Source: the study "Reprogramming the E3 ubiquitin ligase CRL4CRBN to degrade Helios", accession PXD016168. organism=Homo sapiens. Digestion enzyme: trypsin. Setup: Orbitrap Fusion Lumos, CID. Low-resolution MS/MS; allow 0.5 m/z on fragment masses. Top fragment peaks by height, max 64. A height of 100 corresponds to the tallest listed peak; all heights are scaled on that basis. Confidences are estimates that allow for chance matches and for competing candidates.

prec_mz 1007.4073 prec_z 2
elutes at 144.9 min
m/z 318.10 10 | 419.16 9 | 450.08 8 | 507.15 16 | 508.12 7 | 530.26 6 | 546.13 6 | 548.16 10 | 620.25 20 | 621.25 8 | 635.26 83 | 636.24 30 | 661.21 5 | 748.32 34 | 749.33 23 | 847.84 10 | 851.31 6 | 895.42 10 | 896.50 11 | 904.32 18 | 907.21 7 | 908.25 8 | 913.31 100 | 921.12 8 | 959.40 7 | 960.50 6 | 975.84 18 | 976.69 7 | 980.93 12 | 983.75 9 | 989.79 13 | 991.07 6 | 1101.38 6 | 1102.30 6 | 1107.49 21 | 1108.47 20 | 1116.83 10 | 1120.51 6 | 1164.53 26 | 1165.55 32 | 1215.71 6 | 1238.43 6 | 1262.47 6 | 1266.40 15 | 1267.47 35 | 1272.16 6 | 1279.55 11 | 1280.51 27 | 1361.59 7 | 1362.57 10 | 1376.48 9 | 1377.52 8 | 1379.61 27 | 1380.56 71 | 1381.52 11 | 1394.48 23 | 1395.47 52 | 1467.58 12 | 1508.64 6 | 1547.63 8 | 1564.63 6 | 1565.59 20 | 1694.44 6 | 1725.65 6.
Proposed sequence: [+42.0106]-MM[+15.9949]EGLDDGPDFLSEEDR [70%]; else [+42.0106]-M[+15.9949]MEGLDDGPDFLSEEDR [30%]
Source protein: Sorting nexin-6 (SNX6, Q9UNH7)
What each peak is (best match): 635.26 y5 | 748.32 y6 | 636.24 y5 13C | 1379.61 b12 | 1164.53 y10 | 1394.48 y12 | 1107.49 y9 | 620.25 b5 | 507.15 b4 | 1266.40 b11 | 1279.55 y11 | 847.84 y15++ | 548.16 y4 | 895.42 y7 | 419.16 y3 | 1376.48 y12-H2O | 621.25 b5 13C | 921.12 y16++ | 450.08 b3 | 1547.63 y14-NH3 | 1361.59 b12-H2O | 907.21 b8 | 508.12 b4 13C | 1238.43 a11 | 1101.38 b10-H2O | 1564.63 y14 | 530.26 y4-H2O | 1262.47 y11-NH3